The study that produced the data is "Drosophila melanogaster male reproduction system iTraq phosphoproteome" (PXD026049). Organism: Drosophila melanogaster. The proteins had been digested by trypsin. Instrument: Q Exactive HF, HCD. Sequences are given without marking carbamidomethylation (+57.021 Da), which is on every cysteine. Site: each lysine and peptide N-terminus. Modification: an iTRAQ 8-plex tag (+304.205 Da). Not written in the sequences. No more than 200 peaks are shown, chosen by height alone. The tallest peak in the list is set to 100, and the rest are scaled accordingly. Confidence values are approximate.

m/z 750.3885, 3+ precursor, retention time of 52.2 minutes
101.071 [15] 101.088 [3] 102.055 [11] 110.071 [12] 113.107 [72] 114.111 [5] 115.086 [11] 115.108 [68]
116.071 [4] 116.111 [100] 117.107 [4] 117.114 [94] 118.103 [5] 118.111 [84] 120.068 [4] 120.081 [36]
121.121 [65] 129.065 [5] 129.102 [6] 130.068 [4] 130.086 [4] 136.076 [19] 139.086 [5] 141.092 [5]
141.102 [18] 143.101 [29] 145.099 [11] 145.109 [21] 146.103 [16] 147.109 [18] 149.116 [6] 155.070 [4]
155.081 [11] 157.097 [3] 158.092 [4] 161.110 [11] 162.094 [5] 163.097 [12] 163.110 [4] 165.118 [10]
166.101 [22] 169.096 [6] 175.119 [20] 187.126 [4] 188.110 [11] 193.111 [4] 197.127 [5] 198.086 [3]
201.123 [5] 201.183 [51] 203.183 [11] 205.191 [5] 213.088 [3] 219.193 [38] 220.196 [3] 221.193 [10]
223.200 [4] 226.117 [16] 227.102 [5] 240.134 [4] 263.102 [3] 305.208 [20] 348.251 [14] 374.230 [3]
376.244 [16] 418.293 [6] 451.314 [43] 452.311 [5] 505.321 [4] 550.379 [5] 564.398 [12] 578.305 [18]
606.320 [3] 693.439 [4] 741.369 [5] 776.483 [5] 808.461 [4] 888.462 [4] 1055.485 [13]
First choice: ASDYEQGPAAFDELK
Probability correct: 0.99
Precursor mass error: -1.6 ppm | Bond coverage: 8 of 14 | Taxon: Drosophila melanogaster | Residues whose order the peaks leave open: S2-D3, E5-G7, P8-F11
Fragment matches:
101.071,imm Q
102.055,imm E
113.107,reporter
114.111,reporter
115.108,reporter
116.111,reporter
117.107,reporter
117.114,reporter
118.103,reporter
118.111,reporter
121.121,reporter
136.076,imm Y
226.117,GPA internal
240.134,PAA internal
305.208,whole tag
348.251,a1
376.244,b1
451.314,y1
564.398,y2
578.305,b3
693.439,y3
741.369,b4
808.461,y4
1055.485,b7